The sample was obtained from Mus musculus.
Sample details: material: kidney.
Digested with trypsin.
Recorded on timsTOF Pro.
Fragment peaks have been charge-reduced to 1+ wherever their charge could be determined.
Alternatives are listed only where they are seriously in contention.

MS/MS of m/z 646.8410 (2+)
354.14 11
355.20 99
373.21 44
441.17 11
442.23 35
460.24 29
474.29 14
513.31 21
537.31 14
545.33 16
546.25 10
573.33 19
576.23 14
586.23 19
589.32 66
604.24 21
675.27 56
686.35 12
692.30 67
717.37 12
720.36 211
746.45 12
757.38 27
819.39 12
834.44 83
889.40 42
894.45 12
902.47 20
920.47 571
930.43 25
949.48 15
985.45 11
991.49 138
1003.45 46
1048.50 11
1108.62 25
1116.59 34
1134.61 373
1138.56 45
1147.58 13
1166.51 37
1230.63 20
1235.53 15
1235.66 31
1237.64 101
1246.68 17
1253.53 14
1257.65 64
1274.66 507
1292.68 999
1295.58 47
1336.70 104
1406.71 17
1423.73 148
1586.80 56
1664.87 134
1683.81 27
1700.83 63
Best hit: GTK(+86.04)SLMDEVVK
Confidence: very likely
Lower-ranked matches: nothing close
Modifications: hydroxyisobutyrylation on K3
Molecular formula: C55H97N13O20S
Precursor error: -1.5 ppm
Cleavages seen: 7 of 10
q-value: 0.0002
Source protein: Phosphoglycerate kinase 1 (Pgk1, P09411)
Residues: 351-361
Precursor neutral mass: 1291.667 Da
Order not fixed by the main ion series: E8-K11
Assigned peaks: precursor 1292.68; y8 920.47; y9 1134.61; y6 720.36; b3-H2O 355.20; y5 589.32; b3 373.21; b4-H2O 442.23; y9-H2O 1116.59; y10 1235.66; b4 460.24; b8-H2O 930.43; y8-H2O 902.47; b5 573.33; a5 545.33; y4 474.29; b7 819.39; b6-H2O 686.35